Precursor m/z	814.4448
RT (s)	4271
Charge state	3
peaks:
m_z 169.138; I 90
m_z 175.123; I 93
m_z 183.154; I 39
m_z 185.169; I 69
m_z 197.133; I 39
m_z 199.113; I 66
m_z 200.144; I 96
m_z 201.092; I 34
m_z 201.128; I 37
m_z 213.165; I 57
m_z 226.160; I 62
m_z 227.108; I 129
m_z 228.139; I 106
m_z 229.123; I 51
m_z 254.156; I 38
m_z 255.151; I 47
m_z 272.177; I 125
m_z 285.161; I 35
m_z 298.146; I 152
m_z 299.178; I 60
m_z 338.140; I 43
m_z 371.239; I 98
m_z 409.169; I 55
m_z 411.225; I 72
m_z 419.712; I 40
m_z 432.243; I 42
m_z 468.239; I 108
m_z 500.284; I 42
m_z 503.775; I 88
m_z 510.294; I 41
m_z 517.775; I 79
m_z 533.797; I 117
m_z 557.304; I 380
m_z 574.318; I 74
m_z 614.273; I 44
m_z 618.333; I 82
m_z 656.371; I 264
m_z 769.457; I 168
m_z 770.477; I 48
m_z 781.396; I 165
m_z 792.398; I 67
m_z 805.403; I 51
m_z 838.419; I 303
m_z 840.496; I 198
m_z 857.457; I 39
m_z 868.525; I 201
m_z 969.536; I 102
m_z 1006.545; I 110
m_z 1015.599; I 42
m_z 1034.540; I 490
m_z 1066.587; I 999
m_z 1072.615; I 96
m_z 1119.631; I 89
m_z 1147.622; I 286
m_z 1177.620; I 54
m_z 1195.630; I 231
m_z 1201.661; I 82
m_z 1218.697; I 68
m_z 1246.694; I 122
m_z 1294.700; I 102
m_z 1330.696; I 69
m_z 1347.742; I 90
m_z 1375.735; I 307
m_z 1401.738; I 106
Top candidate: RFNSLYGPVLVEPEALVGEVPR
Reliability: 99%
Modifications: none | Precursor error: +0.5 ppm | Matched intensity: 68% | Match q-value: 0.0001 | Taxon: Moorella thermoacetica | Observed mass: 2440.313 Da | Residues the ladder does not order: R1-L5, V20-R22
Fragment matches: y10 1066.587; b9 1034.540; y5 557.304; b12 1375.735; b7 838.419; b10 1147.622; y6 656.371; y11 1195.630; y8 840.496; y7 769.457; b6 781.396; b11 1246.694; y10^2+ 533.797; a9 1006.545; b8^2+ 468.239; y9 969.536; y12 1294.700; y3 371.239; a12 1347.742; a10 1119.631; b5 618.333; b9^2+ 517.775; b10^2+ 574.318; PEAL internal 411.225; a11 1218.697; y11-H2O 1177.620; y4 500.284; PEALV internal 510.294; b7^2+ 419.712

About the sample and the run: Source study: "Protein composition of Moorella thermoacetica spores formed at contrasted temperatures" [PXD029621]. The sample comes from Moorella thermoacetica ATCC 39073. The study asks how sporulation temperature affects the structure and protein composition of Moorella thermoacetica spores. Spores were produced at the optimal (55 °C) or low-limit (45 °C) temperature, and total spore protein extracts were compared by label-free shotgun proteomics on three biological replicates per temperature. Sample details: strain: ATCC 39073; material: spores; treatment: sporulation at 55 °C; medium: meat liver agar; extract: total spore protein extract. Enzyme: trypsin. Fragmentation: HCD; instrument: Exactive Plus.